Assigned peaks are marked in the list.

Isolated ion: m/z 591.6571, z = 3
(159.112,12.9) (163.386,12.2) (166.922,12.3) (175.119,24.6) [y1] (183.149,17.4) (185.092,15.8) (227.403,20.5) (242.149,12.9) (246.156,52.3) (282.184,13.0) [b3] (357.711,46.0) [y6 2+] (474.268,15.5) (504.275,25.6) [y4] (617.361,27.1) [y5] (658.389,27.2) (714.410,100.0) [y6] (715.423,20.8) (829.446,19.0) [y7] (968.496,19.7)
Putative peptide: APLTIGFLMDPLETVR
Assignment confidence: 0.90
PTMs: none; Formula: C81H133N19O23S; Error: -2.7 ppm; Intensity explained: 52%; Taxon: Myxococcus xanthus; Observed mass: 1771.949 Da; Order not fixed by the main ion series: A1-L3, T4-M9, E13-V15

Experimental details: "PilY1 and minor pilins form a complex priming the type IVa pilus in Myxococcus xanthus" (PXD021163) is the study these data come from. Sample species: Myxococcus xanthus DK 1622. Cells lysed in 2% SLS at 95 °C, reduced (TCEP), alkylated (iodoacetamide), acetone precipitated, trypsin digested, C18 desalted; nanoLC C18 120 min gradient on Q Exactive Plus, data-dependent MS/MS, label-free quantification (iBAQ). Sample conditions: strain: DK1622 derivative. Protease: trypsin.